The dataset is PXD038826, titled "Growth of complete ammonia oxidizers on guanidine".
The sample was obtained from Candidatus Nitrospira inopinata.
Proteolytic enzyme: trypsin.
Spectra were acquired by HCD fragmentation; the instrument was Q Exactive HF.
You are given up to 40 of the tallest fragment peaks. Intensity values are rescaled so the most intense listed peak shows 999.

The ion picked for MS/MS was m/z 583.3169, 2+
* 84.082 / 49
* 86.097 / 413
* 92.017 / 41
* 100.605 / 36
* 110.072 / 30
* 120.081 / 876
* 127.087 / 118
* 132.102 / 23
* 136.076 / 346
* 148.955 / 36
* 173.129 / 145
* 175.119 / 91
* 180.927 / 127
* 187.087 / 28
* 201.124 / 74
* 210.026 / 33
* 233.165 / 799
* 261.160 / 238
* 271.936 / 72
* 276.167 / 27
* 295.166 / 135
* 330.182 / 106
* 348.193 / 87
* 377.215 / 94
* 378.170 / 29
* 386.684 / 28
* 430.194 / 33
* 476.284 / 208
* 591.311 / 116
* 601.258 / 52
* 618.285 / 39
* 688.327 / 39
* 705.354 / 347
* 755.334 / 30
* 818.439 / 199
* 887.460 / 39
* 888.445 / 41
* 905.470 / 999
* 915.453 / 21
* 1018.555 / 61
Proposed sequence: FLSLNDVTTR (prob. 0.99)
Calculated mass: 1164.6139 Da | Precursor error: +4.6 ppm | Share of listed intensity explained: 80% | Backbone bonds with an ion: 9 of 9 | Protein: Putative Orotate phosphoribosyltransferase (Modular protein) (NITINOP_0950, A0A0S4KPK5) | Position in protein: 163-172 | Residues whose order the peaks leave open: none
Explained peaks:
  86.097 Imm-L/I
  120.081 Imm-F
  173.129 internal-LS-CO
  175.119 y1
  201.124 internal-LS
  233.165 a2
  261.160 b2
  276.167 y2
  330.182 b3-H2O
  348.193 b3
  377.215 y3
  430.194 internal-SLND
  476.284 y4
  591.311 y5
  688.327 y6-NH3
  705.354 y6
  818.439 y7
  887.460 y8-H2O
  888.445 y8-NH3
  905.470 y8
  1018.555 y9